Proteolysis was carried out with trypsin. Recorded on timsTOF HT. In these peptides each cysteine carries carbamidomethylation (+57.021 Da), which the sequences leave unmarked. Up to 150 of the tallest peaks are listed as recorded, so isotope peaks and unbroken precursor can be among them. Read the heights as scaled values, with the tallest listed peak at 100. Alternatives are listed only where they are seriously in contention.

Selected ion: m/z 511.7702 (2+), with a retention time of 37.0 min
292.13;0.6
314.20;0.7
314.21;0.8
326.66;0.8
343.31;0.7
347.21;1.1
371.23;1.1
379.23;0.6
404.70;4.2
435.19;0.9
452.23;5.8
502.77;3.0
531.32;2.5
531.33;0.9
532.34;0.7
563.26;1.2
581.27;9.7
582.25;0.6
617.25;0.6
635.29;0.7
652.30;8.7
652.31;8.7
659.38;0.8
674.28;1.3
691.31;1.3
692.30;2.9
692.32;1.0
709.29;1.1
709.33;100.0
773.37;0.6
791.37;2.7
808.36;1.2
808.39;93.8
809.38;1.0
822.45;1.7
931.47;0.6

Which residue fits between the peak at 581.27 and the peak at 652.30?
The gap is 71.03, which matches alanine (A), residue mass 71.04.

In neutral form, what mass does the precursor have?
1021.526 Da, calculated as (m/z − 1.00728) × 2.

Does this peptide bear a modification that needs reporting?
The answer is no.

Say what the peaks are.
* 709.33 = y6
* 808.39 = y7
* 581.27 = y4
* 652.30 = y5
* 452.23 = y3
* 404.70 = y7(2+)
* 502.77 = precursor-H2O(2+)
* 692.30 = y6-NH3
* 791.37 = y7-NH3
* 691.31 = y6-H2O
* 563.26 = y4-H2O
* 371.23 = b4
* 692.32 = y6-H2O+i
* 435.19 = y3-NH3
* 326.66 = y5(2+)
* 314.21 = b3
* 635.29 = y5-NH3

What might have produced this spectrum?
TLVGAEYNR, almost certain